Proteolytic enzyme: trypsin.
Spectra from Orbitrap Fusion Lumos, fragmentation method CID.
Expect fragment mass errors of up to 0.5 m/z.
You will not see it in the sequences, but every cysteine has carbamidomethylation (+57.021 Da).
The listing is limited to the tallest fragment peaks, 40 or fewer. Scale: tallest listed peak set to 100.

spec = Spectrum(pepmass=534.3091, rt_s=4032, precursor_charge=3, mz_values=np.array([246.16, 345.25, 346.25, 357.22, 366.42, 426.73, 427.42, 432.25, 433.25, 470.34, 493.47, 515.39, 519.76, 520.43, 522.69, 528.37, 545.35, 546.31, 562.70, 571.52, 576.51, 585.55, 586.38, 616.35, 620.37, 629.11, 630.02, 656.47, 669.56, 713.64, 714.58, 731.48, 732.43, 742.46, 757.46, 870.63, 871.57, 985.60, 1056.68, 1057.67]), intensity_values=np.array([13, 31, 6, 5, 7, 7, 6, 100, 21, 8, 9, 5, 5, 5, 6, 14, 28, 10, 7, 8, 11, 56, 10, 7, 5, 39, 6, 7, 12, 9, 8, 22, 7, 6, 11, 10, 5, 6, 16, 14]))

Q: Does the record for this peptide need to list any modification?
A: No modifications to list.

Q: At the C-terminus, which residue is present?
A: Arginine (R).

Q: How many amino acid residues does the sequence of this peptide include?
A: 14 residues long.

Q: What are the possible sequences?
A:
1. KLDLWTIDALSVAR: near certain

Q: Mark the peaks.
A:
mz,ion
246.16,y2 +AR
345.25,y3 +V
432.25,y4 +S
545.35,y5 +L
616.35,y6 +A
731.48,y7 +D
366.42,y7++
357.22,b3 +KLD
470.34,b4 +L
656.47,b5 +W
757.46,b6 +T
870.63,b7 +I
985.60,b8 +D
493.47,b8++
1056.68,b9 +A
585.55,b10++ +L
629.11,b11++ +S
576.51,b10-H2O++
669.56,b12-H2O++
433.25,y4 M+1
546.31,y5 M+1
732.43,y7 M+1
871.57,b7 M+1

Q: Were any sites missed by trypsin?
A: 1; cleavage was missed after K1.

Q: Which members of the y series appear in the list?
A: y2, y3, y4, y5, y6 and y7.